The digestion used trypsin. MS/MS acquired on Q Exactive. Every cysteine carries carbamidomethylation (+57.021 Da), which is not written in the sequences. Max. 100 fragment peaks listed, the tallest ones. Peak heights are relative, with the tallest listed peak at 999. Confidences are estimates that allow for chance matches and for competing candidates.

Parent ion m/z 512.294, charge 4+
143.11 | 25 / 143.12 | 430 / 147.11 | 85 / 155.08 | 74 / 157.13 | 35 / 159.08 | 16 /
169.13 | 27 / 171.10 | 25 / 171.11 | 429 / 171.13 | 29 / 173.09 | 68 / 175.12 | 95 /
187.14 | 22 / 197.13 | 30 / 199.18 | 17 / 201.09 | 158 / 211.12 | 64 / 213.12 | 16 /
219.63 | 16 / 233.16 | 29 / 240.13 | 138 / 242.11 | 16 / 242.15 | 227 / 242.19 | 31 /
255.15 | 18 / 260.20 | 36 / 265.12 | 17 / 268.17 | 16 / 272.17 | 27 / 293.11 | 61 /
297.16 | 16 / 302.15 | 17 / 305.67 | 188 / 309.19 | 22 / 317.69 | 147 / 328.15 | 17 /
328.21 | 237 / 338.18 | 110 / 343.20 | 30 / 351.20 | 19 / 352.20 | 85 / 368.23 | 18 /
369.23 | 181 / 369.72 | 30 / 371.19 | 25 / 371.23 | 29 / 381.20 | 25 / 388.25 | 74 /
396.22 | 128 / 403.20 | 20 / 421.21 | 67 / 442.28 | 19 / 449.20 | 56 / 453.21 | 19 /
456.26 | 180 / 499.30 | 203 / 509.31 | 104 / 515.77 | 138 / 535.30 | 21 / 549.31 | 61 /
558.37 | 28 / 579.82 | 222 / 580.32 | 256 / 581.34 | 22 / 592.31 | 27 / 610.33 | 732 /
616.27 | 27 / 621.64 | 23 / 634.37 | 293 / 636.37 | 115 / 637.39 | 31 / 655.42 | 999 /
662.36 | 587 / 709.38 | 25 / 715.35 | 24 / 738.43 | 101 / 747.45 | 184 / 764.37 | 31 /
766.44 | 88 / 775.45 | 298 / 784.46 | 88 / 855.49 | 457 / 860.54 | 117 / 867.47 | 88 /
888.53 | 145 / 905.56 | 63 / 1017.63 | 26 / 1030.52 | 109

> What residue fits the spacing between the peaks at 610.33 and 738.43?
Difference 128.10, in line with lysine (K) (residue mass 128.09).

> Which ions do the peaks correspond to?
175.12,y1
211.12,b2-NH3
219.63,y4-H2O++
242.11,int PGS
255.15,y2-NH3
272.17,y2
305.67,y6++
352.20,y3-NH3
369.23,y3
369.72,y7++
403.20,int KYE-H2O
421.21,int KYE
442.28,b4
456.26,y4
499.30,b5
515.77,y9++
549.31,int KYEK
579.82,y10++
580.32,y10++ M+1
581.34,b10-H2O++
610.33,y6
634.37,a6
636.37,y11++
662.36,b6
738.43,y7
747.45,a7
775.45,b7
860.54,a8
867.47,y8
888.53,b8
1030.52,y9

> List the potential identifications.
ARITGYIIKYEKPGSPPR - secure

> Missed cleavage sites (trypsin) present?
2, after R2 and K9.